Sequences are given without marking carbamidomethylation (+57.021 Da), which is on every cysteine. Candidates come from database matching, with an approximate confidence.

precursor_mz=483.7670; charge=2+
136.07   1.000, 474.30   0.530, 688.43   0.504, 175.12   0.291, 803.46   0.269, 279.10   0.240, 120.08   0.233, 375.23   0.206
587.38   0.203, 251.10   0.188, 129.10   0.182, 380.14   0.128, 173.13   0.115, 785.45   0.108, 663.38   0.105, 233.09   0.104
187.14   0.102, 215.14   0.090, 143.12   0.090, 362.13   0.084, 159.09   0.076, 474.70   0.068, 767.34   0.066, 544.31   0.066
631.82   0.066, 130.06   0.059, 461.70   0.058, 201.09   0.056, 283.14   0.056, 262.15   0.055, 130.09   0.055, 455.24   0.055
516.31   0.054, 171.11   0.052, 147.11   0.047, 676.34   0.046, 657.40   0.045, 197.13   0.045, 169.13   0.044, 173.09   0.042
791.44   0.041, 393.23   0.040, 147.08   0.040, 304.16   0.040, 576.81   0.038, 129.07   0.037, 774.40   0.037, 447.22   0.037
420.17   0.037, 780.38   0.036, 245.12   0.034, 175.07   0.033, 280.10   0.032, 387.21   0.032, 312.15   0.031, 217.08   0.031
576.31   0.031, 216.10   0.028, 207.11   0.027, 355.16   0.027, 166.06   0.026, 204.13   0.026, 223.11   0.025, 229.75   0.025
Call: YDTIVLSR
Est. probability: 99%
Modifications: none
Formula: C43H71N11O14
Theoretical neutral mass: 965.5182 Da
Precursor error: +1.3 ppm
Neutral mass: 965.519 Da
Ion assignments: 175.12 is y1 +R, 262.15 is y2 +S, 375.23 is y3 +L, 474.30 is y4 +V, 587.38 is y5 +I, 688.43 is y6 +T, 803.46 is y7 +D, 279.10 is b2 +YD, 380.14 is b3 +T, 245.12 is y2-17, 785.45 is y7-18, 393.23 is y7-18(2+), 362.13 is b3-18, 774.40 is b7-18, 251.10 is a2, 187.14 is internal TI-28, 197.13 is internal TI-18, 215.14 is internal TI, 217.08 is internal DT, 136.07 is immonium Y

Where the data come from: Sample: Caenorhabditis elegans. Conditions of this sample: material: embryos; treatment: heat stress (26 °C); extract: GFP-Trap immunoprecipitation. Peptides were generated by digestion with trypsin. Fragmentation by HCD; spectra measured on Orbitrap Exploris 480.